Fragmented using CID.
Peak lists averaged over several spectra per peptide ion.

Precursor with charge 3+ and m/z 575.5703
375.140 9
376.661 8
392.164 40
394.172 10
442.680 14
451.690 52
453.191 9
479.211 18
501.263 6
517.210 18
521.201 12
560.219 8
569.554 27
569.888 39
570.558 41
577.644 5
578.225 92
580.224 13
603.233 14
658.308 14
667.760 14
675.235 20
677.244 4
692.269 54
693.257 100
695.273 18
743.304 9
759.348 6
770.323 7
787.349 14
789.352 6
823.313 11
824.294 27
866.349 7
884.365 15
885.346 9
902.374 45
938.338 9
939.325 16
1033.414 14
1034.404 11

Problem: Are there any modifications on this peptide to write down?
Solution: Yes, this peptide carries carbamidomethylation on C13.

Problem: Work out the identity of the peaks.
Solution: 578.225 = y5, 692.269 = y6, 451.690 = b7(2+), 902.374 = b7, 392.164 = y3, 569.888 = p-17(3+), 569.554 = p-18(3+), 675.235 = y6-17, 517.210 = b8(2+), 884.365 = b7-18, 787.349 = b6, 442.680 = b7-18(2+), 658.308 = b5, 1033.414 = b8, 521.201 = y4, 1034.404 = b8 13C, 823.313 = y7, 394.172 = b6(2+), 375.140 = y3-17, 885.346 = b7-17, 938.338 = y8, 560.219 = y5-18, 770.323 = b6-17, 759.348 = a6

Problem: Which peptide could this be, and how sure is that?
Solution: KRDEEEDMNGEGC[Carbamidomethyl]R
Probability: 99%

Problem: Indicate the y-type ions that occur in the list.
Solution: y3, y4, y5, y6, y7 and y8.